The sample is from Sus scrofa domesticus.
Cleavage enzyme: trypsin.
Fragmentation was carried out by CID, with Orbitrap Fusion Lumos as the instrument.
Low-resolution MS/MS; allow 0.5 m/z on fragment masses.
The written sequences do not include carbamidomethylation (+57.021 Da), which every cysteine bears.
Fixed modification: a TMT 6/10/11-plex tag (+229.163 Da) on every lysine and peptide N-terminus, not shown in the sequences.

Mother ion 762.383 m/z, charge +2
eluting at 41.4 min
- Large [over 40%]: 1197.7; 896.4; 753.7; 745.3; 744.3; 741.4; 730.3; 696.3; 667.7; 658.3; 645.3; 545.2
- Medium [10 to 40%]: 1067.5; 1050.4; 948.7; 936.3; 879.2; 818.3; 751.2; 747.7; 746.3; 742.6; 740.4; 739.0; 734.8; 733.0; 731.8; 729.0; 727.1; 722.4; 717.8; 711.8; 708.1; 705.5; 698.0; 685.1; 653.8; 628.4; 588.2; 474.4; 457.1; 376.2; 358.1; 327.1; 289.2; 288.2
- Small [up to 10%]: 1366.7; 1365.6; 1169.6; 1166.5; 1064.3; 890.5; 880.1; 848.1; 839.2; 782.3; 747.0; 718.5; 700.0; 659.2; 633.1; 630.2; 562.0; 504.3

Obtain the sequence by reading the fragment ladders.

The precursor m/z of 762.383 at charge 2+ translates to a neutral mass of 1522.751 Da.

y ions, from the C-terminus, starting at water plus a proton (19.018):
y? 327.1: +308.1 = an unread stretch
y? 685.1: +358.0 = an unread stretch
y? 782.3: +97.2 = P
y? 879.2: +96.9 = P
y? 936.3: +57.1 = G
y? 1067.5: +131.2 = M
y? 1166.5: +99.0 = V
MH+ - last y ion: 357.3 = Q with the terminal +229.16

b series (read from the N-terminus; start 1.007, a proton):
b1 358.1: +357.1 = Q with the terminal +229.16
b3 588.2: +230.1 = a gap that fits D + D, or E + T, or M + V (order open)
b4 645.3: +57.1 = G
b6 839.2: +193.9 = a gap that fits G + H, or P + P (order open)
b7 896.4: +57.2 = G
b9 1050.4: +154.0 = a gap that fits G + P (order open)
b10 1197.7: +147.3 = F
Beyond the last b ion, up to the whole peptide (MH+, less water): 308.0 = an unread stretch

So far the sequence reads QVMGPPG[gap 154.0]F[gap 308.1], with masses in place of the unread parts.

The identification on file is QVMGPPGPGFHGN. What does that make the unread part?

154.0 Da is PG, whose residues add up to 154.074.
308.1 Da is HGN, whose residues add up to 308.123.
The peptide's calculated mass is 1522.755 Da.

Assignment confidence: secure
Marked peaks: precursor-H2O 2+ = 753.7; b11 2+ = 667.7; b10 = 1197.7; b12 2+ = 696.3; b4 = 645.3; b7 = 896.4; b3 = 588.2; y6 or b4-NH3 = 628.4; y9 = 879.2; b2 or y4-NH3 = 457.1; b9 = 1050.4; y10 = 936.3; y11 = 1067.5; y3 = 327.1; b1 = 358.1; y7 = 685.1; y9 M+1 = 880.1; y8 = 782.3; b6 = 839.2; y12 = 1166.5